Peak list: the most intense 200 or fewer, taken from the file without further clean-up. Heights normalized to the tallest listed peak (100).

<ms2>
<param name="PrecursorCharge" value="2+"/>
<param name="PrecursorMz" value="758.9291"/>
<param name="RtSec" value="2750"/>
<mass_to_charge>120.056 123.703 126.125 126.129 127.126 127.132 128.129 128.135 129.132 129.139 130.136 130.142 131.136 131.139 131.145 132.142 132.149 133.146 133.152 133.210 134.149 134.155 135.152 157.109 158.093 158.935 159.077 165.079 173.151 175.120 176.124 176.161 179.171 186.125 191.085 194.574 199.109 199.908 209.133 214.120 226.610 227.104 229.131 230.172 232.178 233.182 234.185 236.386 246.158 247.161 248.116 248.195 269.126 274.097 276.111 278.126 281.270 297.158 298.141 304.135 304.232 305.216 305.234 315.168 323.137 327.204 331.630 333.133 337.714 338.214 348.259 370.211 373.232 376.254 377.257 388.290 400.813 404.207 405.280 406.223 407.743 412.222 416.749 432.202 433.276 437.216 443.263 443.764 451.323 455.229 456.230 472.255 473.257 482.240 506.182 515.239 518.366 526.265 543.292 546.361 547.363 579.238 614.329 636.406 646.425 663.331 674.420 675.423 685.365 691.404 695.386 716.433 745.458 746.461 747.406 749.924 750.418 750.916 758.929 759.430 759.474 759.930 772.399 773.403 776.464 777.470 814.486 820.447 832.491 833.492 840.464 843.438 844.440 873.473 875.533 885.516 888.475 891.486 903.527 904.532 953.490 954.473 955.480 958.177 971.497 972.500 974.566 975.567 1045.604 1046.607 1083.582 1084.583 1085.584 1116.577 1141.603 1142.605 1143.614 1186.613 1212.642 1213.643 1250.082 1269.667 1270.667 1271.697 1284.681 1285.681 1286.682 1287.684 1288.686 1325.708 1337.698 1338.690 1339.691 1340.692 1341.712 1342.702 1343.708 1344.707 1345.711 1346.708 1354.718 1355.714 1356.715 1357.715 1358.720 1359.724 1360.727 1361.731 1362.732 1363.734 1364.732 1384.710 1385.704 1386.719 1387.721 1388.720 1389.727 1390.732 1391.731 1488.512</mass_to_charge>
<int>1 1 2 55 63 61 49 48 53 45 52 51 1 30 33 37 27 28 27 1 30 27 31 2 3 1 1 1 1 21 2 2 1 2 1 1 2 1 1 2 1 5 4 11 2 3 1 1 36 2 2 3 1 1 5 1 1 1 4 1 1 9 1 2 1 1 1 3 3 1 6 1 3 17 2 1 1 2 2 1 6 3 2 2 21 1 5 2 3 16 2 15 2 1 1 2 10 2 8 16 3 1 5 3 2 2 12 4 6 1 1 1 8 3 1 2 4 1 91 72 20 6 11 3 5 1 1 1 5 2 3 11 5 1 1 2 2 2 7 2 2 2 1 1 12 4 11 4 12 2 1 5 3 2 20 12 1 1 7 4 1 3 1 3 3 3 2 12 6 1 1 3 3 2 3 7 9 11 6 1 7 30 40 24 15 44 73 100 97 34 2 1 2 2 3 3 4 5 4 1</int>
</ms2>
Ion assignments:
  175.120 y1
  246.158 y2
  472.255 y4
  543.292 y5
  614.329 y6
  685.365 y7
  772.399 y8
  843.438 y9
  971.497 y10
  1084.583 y11
  1141.603 y12
  376.254 b1
  433.276 b2
  546.361 b3
  674.420 b4
  745.458 b5
  832.491 b6
  903.527 b7
  974.566 b8
  1045.604 b9
  1271.697 b11
  157.109 y1-H2O
  158.093 y1-NH3
  229.131 y2-NH3
  455.229 y4-NH3
  526.265 y5-NH3
  953.490 y10-H2O
  954.473 y10-NH3
  814.486 b6-H2O
  885.516 b7-H2O
  1325.708 b12-NH3
  348.259 a1
  405.280 a2
  518.366 a3
  646.425 a4
  875.533 a7
  749.924 parent-H2O++
  750.418 parent-NH3++
  758.929 parent++
  214.120 internal AAA
  298.141 internal APE
  370.211 internal GLQA
  305.216 cleaved tag
  126.125 tag reporter
  126.129 tag reporter
  127.126 tag reporter
  127.132 tag reporter
  128.129 tag reporter
  128.135 tag reporter
  129.132 tag reporter
  129.139 tag reporter
  130.136 tag reporter
  130.142 tag reporter
  131.136 tag reporter
  131.139 tag reporter
  131.145 tag reporter
  132.142 tag reporter
  132.149 tag reporter
  133.146 tag reporter
  133.152 tag reporter
  134.149 tag reporter
  134.155 tag reporter
  135.152 tag reporter
  176.124 y1 iso1
  247.161 y2 iso1
  377.257 b1 iso1
  456.230 y4-NH3 iso1
  473.257 y4 iso1
  547.363 b3 iso1
  675.423 b4 iso1
  746.461 b5 iso1
  750.916 parent-NH3++ iso1
  759.430 parent++ iso1
  759.930 parent++ iso2
  773.403 y8 iso1
  833.492 b6 iso1
  844.440 y9 iso1
  904.532 b7 iso1
  955.480 y10-NH3 iso1
  972.500 y10 iso1
  975.567 b8 iso1
  1046.607 b9 iso1
  1085.584 y11 iso1
  1142.605 y12 iso1
  1143.614 y12 iso2
Peptide call: [TMTpro]-AGLQASAAAPEAR (almost certain, 99%)
PTMs: a TMTpro tag on the N-terminus
Elemental formula: C58[13C]7H110N18[15N]2O21
Mass error: +7.0 ppm
Bond coverage: 11 of 12
Protein's organism: Mus musculus
Measured neutral mass: 1515.844 Da

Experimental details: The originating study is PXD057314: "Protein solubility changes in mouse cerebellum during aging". The origin of the sample is Mus musculus. Recorded for this sample: run type: fraction series; material: cerebellum; fraction: 54. Cleavage enzyme: trypsin. Spectra from Orbitrap Exploris 480, fragmentation method HCD.